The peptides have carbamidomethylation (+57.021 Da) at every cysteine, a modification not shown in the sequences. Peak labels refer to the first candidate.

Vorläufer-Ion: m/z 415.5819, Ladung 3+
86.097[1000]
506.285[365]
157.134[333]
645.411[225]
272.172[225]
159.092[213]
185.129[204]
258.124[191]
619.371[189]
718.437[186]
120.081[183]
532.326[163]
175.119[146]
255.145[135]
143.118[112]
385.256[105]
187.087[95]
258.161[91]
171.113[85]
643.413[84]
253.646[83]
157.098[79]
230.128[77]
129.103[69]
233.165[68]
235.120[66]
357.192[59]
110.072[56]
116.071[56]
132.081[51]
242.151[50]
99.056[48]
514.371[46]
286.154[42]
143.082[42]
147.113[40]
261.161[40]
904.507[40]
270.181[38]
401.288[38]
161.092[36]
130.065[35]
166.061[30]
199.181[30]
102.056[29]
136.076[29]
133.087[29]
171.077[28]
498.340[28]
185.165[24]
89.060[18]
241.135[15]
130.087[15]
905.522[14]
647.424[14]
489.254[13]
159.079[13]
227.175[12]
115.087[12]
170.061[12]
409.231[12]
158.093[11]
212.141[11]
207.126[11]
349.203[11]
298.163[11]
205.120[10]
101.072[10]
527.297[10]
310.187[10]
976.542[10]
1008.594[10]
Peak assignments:
175.119 → y1+ +R
272.172 → y2+ +P
409.231 → y3+ +H
205.120 → y3++
506.285 → y4+ +P
253.646 → y4++
619.371 → y5+ +L
310.187 → y5++
718.437 → y6+ +V
157.098 → b2+ +VG
270.181 → b3+ +I
527.297 → b5+ +AW
158.093 → y1-NH3+
255.145 → y2-NH3+
489.254 → y4-NH3+
129.103 → a2+
143.118 → int. GI-CO
157.134 → int. IA-CO
171.113 → int. GI
185.129 → int. IA
207.126 → int. PH-CO
230.128 → int. AW-CO
235.120 → int. PH
242.151 → int. GIA
258.124 → int. AW
258.161 → int. WV-CO
286.154 → int. WV
357.192 → int. AWV
86.097 → imm. L/I
110.072 → imm. H
159.092 → imm. W
Ranking:
* VGIAWVLPHPR (secure)
Calculated mass: 1243.7190 Da
Precursor mass error: +3.9 ppm
Bond coverage: 8 of 10
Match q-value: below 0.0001
Protein: Brain-specific serine protease 4 (Prss22, Q9ER10)
Order taken from the database: V1-G2, A4-W5

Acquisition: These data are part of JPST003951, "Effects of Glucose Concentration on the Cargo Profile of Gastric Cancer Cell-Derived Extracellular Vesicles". The biological material was derived from Mus musculus. Experimental condition: strain: GAN-KP gastric cancer cells; material: extracellular vesicles from conditioned medium. The peptides come from proteins digested with trypsin. The experiment used Q Exactive as its mass spectrometer.